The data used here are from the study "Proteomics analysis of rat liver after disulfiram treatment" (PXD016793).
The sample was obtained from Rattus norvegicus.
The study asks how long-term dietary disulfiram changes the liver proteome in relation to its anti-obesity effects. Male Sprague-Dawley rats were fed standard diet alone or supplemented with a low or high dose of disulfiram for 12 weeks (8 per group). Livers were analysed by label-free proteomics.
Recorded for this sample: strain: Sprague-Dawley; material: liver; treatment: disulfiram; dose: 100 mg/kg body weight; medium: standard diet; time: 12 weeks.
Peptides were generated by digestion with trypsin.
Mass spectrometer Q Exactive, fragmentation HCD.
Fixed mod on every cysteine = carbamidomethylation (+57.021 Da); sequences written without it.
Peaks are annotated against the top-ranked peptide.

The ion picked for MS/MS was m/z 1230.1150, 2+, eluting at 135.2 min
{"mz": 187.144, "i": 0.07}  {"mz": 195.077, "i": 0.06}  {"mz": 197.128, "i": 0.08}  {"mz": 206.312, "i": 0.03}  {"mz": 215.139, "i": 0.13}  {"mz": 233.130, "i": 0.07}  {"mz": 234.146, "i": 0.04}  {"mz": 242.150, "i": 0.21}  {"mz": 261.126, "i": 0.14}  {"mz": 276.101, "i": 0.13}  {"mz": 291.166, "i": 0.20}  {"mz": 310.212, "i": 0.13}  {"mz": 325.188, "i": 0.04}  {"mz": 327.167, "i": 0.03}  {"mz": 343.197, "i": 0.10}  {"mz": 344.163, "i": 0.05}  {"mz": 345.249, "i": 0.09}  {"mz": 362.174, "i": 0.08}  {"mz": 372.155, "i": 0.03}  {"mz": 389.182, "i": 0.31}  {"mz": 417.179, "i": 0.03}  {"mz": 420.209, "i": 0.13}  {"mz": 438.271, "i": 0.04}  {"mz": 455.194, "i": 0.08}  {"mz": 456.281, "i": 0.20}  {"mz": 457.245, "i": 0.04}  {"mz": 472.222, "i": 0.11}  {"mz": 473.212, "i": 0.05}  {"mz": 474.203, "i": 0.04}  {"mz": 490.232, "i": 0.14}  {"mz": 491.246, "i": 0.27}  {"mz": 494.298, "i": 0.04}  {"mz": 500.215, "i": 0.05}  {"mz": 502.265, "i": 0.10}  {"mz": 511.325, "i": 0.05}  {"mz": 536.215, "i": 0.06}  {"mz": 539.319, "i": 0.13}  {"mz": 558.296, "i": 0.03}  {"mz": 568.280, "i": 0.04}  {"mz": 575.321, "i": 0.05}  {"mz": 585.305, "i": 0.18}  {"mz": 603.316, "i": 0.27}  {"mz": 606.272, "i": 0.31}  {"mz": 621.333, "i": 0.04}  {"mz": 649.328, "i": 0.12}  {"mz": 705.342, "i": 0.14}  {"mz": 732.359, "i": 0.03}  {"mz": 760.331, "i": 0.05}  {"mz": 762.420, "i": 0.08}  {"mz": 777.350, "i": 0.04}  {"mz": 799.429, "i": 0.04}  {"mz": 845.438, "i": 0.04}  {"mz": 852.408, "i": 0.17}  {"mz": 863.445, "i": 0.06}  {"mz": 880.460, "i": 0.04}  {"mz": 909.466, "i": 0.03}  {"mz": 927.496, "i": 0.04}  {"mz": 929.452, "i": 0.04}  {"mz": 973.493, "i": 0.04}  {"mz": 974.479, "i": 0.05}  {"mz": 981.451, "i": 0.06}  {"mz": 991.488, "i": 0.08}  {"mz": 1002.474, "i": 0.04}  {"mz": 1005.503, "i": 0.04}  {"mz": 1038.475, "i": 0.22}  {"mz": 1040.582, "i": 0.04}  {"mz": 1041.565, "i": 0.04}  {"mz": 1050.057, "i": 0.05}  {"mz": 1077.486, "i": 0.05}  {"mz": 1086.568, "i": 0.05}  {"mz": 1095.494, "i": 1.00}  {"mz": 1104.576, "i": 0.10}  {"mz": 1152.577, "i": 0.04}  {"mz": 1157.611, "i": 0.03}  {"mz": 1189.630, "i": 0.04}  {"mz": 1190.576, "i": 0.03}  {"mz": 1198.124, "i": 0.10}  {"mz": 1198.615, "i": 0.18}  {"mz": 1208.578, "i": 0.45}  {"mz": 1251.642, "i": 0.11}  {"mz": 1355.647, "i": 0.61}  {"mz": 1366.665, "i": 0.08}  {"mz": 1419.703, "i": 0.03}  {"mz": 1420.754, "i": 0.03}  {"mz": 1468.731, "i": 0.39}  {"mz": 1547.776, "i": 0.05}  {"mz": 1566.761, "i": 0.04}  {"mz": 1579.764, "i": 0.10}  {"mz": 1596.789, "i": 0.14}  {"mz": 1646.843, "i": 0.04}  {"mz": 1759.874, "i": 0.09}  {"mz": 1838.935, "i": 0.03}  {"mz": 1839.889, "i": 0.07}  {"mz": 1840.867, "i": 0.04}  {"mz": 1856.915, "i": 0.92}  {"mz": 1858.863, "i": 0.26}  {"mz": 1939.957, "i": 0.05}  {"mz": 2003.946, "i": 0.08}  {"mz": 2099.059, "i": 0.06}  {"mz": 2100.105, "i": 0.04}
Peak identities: a2 (187.144); b2-H2O (197.128); b2 (215.139); y2 (234.146); LQ internal (242.150); QM[Oxidation] internal (276.101); y3 (291.166); b3-H2O (310.212); TLQ-H2O internal (325.188); TLQ internal (343.197); LQM[Oxidation] internal (389.182); y4 (420.209); b4-H2O (438.271); b4 (456.281); TLQM[Oxidation] internal (490.232); y5 (491.246); PYQL internal (502.265); QM[Oxidation]PY internal (536.215); b5-CH4SO (539.319); a5 (575.321); b5-H2O (585.305); b5 (603.316); y6 (606.272); y7 (705.342); PYQLFI internal (762.420); b7-CH4SO (799.429); y8 (852.408); b8-CH4SO (927.496); y9 (981.451); b8 (991.488); y18^2+ (1002.474); y10 (1038.475); b9-CH4SO (1040.582); y11-H2O (1077.486); b9-H2O (1086.568); y11 (1095.494); b9 (1104.576); y12-H2O (1190.576); y12 (1208.578); b10 (1251.642); y13 (1355.647); y14 (1468.731); y15-NH3 (1579.764); y15 (1596.789); y17-NH3 (1839.889); y17 (1856.915); y18 (2003.946)
Plausible peptides:
#1 LTLQM[Oxidation]PYQLFIGGEFVDAEGSK - secure
Mass error: +2.6 ppm
Explained intensity: 73%
Backbone bonds with an ion: 17 of 21
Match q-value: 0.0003
Taxon: Rattus norvegicus
Measured neutral mass: 2458.215 Da
Stretches of unproven order: L1-T2, L3-Q4, P6-Y7, S21-K22